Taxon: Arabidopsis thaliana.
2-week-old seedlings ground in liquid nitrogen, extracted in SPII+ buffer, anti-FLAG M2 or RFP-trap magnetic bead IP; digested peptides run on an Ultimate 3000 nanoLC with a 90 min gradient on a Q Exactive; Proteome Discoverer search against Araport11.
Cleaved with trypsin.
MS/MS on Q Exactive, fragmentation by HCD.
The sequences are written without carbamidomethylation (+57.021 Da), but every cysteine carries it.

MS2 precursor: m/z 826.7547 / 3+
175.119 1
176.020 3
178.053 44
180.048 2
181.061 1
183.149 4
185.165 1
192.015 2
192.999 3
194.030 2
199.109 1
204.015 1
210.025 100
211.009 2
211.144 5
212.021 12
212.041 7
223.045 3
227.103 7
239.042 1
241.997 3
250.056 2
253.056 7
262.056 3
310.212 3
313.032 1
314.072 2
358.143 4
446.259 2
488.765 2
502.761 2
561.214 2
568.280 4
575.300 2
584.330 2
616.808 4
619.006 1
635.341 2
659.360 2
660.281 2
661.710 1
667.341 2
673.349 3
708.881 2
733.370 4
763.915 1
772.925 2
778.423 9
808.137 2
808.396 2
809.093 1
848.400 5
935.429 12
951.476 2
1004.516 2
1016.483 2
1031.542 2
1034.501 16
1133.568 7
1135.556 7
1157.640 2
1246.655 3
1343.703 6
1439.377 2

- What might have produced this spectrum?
  GHKIENVPEMPLVVSDSAEAVEK (firm, 99%)

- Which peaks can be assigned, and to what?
  310.212	PLV internal
358.143	PEM internal
446.259	y4
502.761	b9²⁺
568.280	b10²⁺
575.300	y5
616.808	b11²⁺
673.349	b12²⁺
733.370	y7
778.423	b7
848.400	y8
935.429	y9
1004.516	b9
1016.483	y10-H2O
1034.501	y10
1133.568	y11
1135.556	b10
1246.655	y12
1343.703	y13

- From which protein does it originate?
  Large ribosomal subunit protein uL4y (RPL4D, P49691), residues 147 to 169; the same sequence is also encoded elsewhere (other genes: 7).

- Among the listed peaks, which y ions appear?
  y4, y5, y7, y8, y9, y10, y11, y12 and y13.